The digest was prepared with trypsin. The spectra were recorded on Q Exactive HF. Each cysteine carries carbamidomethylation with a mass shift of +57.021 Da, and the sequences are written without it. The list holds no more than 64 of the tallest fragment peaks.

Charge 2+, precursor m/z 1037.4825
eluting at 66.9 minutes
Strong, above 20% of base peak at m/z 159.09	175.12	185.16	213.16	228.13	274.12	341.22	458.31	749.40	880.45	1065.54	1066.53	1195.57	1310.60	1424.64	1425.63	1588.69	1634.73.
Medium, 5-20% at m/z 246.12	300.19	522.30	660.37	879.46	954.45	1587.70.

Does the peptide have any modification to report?
Yes. What should be reported: deamidation on N7 and deamidation on N13.

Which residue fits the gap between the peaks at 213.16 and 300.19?
The spacing comes out at 87.03. That corresponds to serine (S), residue mass 87.03.

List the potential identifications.
VLSWYDN[Deamidated]EWGYSN[Deamidated]ALVR (99%)

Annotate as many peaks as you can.
175.12 [y1] | 458.31 [y4] | 660.37 [y6] | 880.45 [y8] | 1066.53 [y9] | 1195.57 [y10] | 1310.60 [y11] | 1425.63 [y12] | 1588.69 [y13] | 213.16 [b2] | 300.19 [b3] | 185.16 [a2] | 246.12 [SW-28 internal] | 274.12 [SW internal] | 159.09 [W immonium]

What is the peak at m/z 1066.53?
m/z: 1066.53 | Ion: y9 | Description: the last 9 residues (WGYSNALVR), charge 1+

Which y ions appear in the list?
y1, y4, y6, y8, y9, y10, y11, y12 and y13.

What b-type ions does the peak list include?
b2 and b3.